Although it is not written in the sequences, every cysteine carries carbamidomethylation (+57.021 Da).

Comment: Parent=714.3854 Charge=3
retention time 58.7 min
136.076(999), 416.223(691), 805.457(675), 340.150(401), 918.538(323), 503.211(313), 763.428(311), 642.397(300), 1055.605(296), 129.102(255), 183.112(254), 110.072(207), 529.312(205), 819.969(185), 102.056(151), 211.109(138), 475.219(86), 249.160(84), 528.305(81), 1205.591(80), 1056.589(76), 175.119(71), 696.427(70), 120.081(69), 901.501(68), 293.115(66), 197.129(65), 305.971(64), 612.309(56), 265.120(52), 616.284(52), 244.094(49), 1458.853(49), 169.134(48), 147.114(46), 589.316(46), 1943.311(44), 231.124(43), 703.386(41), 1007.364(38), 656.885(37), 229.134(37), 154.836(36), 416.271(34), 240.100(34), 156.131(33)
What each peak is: E immonium = 102.056, H immonium = 110.072, Y immonium = 136.076, y1 = 175.119, a2 = 183.112, b2 = 211.109, int(NE) = 244.094, int(EY-CO) = 265.120, int(EY) = 293.115, b3 = 340.150, y4 = 416.223, a4 = 475.219, b4 = 503.211, y9++ = 528.305, y5 = 529.312, b10++ = 612.309, y6 = 642.397, y11++ = 656.885, y13++ = 763.428, y7 = 805.457, y14++ = 819.969, y15++ = 901.501, y8 = 918.538, y9 = 1055.605, b10-H2O = 1205.591
What it could be:
1. [Gln->pyro-Glu]-QVEYLVNEKHIYLLPSGR (very strong, 99%)
Chemical formula: C99H153N25O28; Error: +1.3 ppm; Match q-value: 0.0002; Measured neutral mass: 2140.134 Da

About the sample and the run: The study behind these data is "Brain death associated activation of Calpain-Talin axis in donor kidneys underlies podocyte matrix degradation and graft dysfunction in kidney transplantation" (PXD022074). The analysed material came from Homo sapiens. Recorded for this sample: run type: fraction series; material: kidney cortex biopsy, pooled; fraction: gel slice 15. The digesting enzyme was trypsin. The mass spectrometer was Q Exactive HF.